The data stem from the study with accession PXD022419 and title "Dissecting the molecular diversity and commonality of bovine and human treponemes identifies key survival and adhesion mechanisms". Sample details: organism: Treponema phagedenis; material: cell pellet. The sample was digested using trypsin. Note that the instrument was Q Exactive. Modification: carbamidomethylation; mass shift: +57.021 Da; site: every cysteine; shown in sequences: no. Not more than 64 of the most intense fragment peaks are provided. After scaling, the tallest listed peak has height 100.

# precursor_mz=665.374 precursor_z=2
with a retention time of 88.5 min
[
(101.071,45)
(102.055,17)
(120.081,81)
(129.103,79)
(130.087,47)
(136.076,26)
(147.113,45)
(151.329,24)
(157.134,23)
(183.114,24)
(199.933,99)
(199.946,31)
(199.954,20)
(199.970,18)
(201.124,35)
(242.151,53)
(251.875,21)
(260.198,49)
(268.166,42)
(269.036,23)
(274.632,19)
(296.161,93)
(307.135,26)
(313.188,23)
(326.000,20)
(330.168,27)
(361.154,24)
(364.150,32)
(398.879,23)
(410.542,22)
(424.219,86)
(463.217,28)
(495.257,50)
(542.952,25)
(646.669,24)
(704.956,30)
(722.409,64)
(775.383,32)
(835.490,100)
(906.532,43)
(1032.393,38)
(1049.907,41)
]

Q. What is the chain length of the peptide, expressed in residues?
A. 12 residues long.

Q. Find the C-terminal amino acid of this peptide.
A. The residue is lysine (K).

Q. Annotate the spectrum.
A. 147.113 -> y1 +K; 260.198 -> y2 +L; 722.409 -> y6; 835.490 -> y7 +L; 906.532 -> y8 +A; 296.161 -> b3 +(-17.03)-QAL; 424.219 -> b4 +Q; 495.257 -> b5 +A; 129.103 -> y1-H2O; 130.087 -> y1-NH3; 268.166 -> a3; 183.114 -> internal LS-H2O; 201.124 -> internal LS; 242.151 -> internal LQ; 313.188 -> internal ALQ; 330.168 -> internal LSE; 364.150 -> internal SEF; 463.217 -> internal SEFV; 101.071 -> immonium Q; 102.055 -> immonium E; 120.081 -> immonium F

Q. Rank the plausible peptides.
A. (-17.03)-QALQALSEFVLK [99%]

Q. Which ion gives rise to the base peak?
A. The peak at m/z 835.490 comes from y7, that is, the last 7 residues (LSEFVLK), charge 1+.